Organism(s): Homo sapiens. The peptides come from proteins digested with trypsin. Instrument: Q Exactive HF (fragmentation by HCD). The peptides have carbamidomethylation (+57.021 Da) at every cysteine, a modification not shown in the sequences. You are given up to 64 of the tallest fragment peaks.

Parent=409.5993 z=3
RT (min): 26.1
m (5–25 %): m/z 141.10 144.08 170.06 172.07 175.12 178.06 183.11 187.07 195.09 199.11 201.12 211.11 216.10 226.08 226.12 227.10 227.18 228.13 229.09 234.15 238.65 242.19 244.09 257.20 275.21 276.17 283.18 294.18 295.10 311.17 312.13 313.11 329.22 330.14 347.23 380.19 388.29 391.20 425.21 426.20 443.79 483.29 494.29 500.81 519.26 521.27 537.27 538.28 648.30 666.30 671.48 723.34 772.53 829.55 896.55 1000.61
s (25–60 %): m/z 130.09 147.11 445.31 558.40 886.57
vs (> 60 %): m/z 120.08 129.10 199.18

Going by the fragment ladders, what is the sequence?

The 3+ precursor at m/z 409.5993 corresponds to a neutral mass of 1225.776 Da.

From a start of water plus a proton (19.018), the y ions read from the C-terminal end:
y1 147.11: +128.09 = K
y2 275.21: +128.10 = K
y3 388.29: +113.08 = L/I
y4 445.31: +57.02 = G
y5 558.40: +113.09 = L/I
y6 671.48: +113.08 = L/I
y7 772.53: +101.05 = T
y8 829.55: +57.02 = G
y9 886.57: +57.02 = G
y10 1000.61: +114.04 = N
Delta mass, final y ion to intact peptide (MH+): 226.17 = maybe L/I + L/I

Partial sequence: <226.17>NGGTLLGLKK. L is written for L/I.

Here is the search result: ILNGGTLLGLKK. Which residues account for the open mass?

226.17 = IL (calculated 226.168)
Peptide mass: 1225.776 Da (calculated).

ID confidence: very strong, 99%
Labelled peaks: 129.10: y1-H2O | 130.09: y1-NH3 | 147.11: y1 | 199.18: a2 | 216.10: int. GGT | 227.18: b2 | 229.09: int. NGG | 257.20: y2-H2O | 275.21: y2 | 330.14: int. NGGT | 388.29: y3 | 443.79: y9^2+ | 445.31: y4 | 500.81: y10^2+ | 558.40: y5 | 671.48: y6 | 772.53: y7 | 829.55: y8 | 886.57: y9 | 1000.61: y10